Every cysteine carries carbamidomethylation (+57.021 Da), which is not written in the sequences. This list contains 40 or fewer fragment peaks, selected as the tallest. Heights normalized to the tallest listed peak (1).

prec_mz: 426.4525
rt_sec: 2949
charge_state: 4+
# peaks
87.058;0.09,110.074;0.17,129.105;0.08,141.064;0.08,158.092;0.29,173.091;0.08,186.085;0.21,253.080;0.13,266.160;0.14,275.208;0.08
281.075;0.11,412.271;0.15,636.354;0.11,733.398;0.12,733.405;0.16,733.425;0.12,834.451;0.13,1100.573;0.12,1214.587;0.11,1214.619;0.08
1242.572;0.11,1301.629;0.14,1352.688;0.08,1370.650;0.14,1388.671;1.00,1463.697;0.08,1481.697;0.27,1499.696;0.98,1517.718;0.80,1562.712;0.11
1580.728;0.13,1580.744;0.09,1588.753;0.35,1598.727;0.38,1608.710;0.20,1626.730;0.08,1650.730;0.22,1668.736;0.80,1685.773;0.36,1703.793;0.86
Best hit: NAESSNHETPSHHKK
Match confidence: 0.99
Error: -0.6 ppm
Explained intensity: 52%
Bonds covered: 11 of 14
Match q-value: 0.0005
From protein: Ribonuclease J (rnj, A0AAE5NZL3)
Residues: 46-60
Organism: Helicobacter pylori
Fragment ions:
imm. H: 110.074
a2: 158.092
b2: 186.085
int(HK): 266.160
y2: 275.208
y3: 412.271
y5: 636.354
y6: 733.405
y7: 834.451
y9: 1100.573
y10: 1214.587
y11: 1301.629
y12-H2O: 1370.650
y12: 1388.671
y13-H2O: 1499.696
y13: 1517.718
y14: 1588.753

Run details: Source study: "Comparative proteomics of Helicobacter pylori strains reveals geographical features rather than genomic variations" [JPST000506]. Conditions of this sample: organism: Helicobacter pylori. Proteins were cut into peptides with trypsin.